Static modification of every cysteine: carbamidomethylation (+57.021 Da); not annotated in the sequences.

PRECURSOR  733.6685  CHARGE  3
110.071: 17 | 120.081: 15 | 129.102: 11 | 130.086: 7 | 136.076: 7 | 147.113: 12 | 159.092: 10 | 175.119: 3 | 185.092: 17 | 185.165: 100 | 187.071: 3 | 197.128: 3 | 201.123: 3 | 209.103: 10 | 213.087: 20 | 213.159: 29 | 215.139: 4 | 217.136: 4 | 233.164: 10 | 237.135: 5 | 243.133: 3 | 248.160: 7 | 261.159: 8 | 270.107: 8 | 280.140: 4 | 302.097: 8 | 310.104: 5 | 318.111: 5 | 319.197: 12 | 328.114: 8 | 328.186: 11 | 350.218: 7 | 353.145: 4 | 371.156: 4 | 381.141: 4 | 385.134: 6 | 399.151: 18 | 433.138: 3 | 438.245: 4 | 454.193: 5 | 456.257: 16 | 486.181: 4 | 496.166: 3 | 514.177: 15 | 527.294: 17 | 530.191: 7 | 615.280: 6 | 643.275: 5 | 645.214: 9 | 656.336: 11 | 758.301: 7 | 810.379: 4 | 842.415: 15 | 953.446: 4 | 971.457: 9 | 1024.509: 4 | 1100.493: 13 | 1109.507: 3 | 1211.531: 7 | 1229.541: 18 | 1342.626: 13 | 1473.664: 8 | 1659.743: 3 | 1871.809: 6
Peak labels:
147.113 → y1
248.160 → y2
319.197 → y3
456.257 → y4
527.294 → y5
656.336 → y6
842.415 → y7
971.457 → y8
1100.493 → y9
1229.541 → y10
615.280 → y10^2+
1342.626 → y11
1473.664 → y12
1659.743 → y14
1871.809 → y16
213.159 → b2
328.186 → b3
129.102 → y1-H2O
130.086 → y1-NH3
438.245 → y4-H2O
953.446 → y8-H2O
1211.531 → y10-H2O
185.165 → a2
185.092 → DP-CO internal
187.071 → GE internal
209.103 → AH internal
213.087 → DP internal
215.139 → LE-CO internal
243.133 → LE internal
270.107 → PDG internal
280.140 → AHA internal
302.097 → DGE internal
318.111 → GEM internal
328.114 → DPD internal
385.134 → DPDG internal
399.151 → PDGE internal
433.138 → DGEM internal
530.191 → PDGEM internal
643.275 → PDGEML internal
110.071 → immonium H
159.092 → immonium W
First choice: LVDPDGEMLEEEWEAHATK (prob. 99%)
Theoretical neutral mass: 2197.9838 Da
Error: -0.0 ppm
Intensity explained: 78%
Bonds covered: 15 of 18
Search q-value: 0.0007
Protein: Phosphoacetylglucosamine mutase (LOC118270446, A0A9R0EXN3)
Protein positions: 80-98

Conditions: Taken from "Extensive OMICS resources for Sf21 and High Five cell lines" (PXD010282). The study's record names Spodoptera frugiperda and Trichoplusia ni. The sample: strain: Sf21; material: cells; extract: tryptic peptides, high pH reversed-phase prefractionated; method: MaxQuant Andromeda peak list, HCD FTMS. Enzyme used for proteolysis: trypsin. The software merged each recognised isotope cluster into one peak at charge 1.